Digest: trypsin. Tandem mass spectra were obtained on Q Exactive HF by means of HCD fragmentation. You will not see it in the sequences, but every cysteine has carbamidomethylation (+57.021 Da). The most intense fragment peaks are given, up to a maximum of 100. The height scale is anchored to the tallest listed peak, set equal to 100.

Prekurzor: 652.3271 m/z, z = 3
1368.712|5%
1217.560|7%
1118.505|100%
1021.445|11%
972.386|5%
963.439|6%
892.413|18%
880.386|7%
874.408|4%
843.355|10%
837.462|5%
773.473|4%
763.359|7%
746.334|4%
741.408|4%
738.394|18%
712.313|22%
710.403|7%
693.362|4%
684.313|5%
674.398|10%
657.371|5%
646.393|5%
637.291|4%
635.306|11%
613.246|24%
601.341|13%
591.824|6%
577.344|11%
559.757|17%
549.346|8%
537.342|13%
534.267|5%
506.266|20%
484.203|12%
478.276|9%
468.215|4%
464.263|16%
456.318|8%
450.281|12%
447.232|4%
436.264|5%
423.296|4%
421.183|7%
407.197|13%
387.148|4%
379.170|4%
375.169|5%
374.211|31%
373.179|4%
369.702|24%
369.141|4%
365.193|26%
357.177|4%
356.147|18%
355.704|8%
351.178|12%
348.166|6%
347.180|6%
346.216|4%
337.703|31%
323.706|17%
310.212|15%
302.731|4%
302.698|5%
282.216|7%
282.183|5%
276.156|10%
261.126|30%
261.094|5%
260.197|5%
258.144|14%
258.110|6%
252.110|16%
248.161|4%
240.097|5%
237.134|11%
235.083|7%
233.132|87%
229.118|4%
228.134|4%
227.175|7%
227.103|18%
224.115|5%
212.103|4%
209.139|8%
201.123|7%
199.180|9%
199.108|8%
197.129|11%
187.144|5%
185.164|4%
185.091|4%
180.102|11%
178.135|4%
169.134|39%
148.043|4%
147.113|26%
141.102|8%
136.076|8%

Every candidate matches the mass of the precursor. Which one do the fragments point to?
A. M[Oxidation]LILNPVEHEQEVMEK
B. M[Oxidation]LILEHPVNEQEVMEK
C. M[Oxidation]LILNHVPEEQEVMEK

M[Oxidation]LILNHVPEEQEVMEK, option C. How many b and y ions does each candidate match? 10 for A, 9 for B and 17 for C.

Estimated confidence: 0.99
Explained peaks: y1 = 147.113, b2-CH4SO = 197.129, PE-CO internal = 199.108, LI-CO internal = 199.180, EV-CO internal = 201.123, HV-CO internal = 209.139, NH-CO internal = 224.115, PE internal = 227.103, LI internal = 227.175, LN internal = 228.134, EV internal = 229.118, a2 = 233.132, HV internal = 237.134, EQ-H2O internal = 240.097, NH internal = 252.110, EQ internal = 258.110, y2-H2O = 258.144, b2 = 261.126, y2 = 276.156, b3-CH4SO = 310.212, a3 = 346.216, NHV internal = 351.178, PEE internal = 356.147, QEV internal = 357.177, LNH internal = 365.193, b6++ = 369.702, y6-H2O++ = 373.179, b3 = 374.211, y3 = 407.197, b4-CH4SO = 423.296, LNHV internal = 464.263, ILNH internal = 478.276, PEEQ internal = 484.203, y4 = 506.266, b5-CH4SO = 537.342, y9++ = 559.757, b5 = 601.341, PEEQE internal = 613.246, y5 = 635.306, b6-CH4SO = 674.398, a6 = 710.403, PEEQEV internal = 712.313, b6 = 738.394, y6-NH3 = 746.334, y6 = 763.359, b7-CH4SO = 773.473, b7 = 837.462, y7-H2O = 874.408, y7 = 892.413, y8 = 1021.445, y9 = 1118.505, y10 = 1217.560